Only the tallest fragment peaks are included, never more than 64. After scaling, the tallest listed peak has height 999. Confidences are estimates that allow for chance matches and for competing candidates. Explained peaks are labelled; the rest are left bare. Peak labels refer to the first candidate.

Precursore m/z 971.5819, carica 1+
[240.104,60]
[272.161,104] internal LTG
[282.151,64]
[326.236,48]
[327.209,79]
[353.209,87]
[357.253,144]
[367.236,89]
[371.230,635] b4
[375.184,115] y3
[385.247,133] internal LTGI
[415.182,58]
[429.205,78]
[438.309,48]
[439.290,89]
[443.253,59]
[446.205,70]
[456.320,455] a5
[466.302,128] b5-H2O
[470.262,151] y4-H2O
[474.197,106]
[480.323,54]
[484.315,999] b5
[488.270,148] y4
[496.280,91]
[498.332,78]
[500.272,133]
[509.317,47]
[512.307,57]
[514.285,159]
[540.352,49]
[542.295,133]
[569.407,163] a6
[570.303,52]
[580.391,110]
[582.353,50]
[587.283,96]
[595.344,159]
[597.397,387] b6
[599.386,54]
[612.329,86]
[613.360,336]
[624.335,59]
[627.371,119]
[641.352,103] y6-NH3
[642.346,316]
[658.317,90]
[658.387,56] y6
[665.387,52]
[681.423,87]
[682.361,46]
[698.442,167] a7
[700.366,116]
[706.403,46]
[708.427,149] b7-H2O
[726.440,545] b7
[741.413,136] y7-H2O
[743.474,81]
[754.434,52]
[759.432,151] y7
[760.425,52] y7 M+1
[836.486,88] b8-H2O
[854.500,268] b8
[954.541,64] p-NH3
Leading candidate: VLTGILEQV
How sure: 90%
Competing matches: VLATVLELN, 5%
Modified residues: none; Formula: C44H78N10O14; Mass error: +4.9 ppm; Explained intensity: 57%; Bond coverage: 7 of 8; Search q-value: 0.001; Source protein: Vacuolar protein sorting-associated protein 35 (VPS35, Q96QK1); Location: 242-250; Protein's organism: Homo sapiens; Neutral mass: 970.575 Da

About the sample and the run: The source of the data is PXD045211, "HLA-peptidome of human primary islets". The sample was obtained from Homo sapiens. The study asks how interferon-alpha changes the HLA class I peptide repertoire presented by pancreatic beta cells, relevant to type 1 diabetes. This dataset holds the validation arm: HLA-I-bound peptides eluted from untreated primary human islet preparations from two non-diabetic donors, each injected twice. Islets lysed by bead beating in IGEPAL buffer; HLA-I complexes immunoprecipitated with W6/32 beads, peptides acid-eluted, 5 kDa filtered, C18 cleaned; nanoElute Aurora C18 60 min gradient on timsTOF SCP, DDA-PASEF. Recorded for this sample: material: pancreatic islets; clinical group: non-diabetic donor; treatment: none (untreated); extract: HLA class I-bound peptides (W6/32 immunoprecipitation). The peptides were measured without protease digestion. Instrument for these spectra: timsTOF SCP.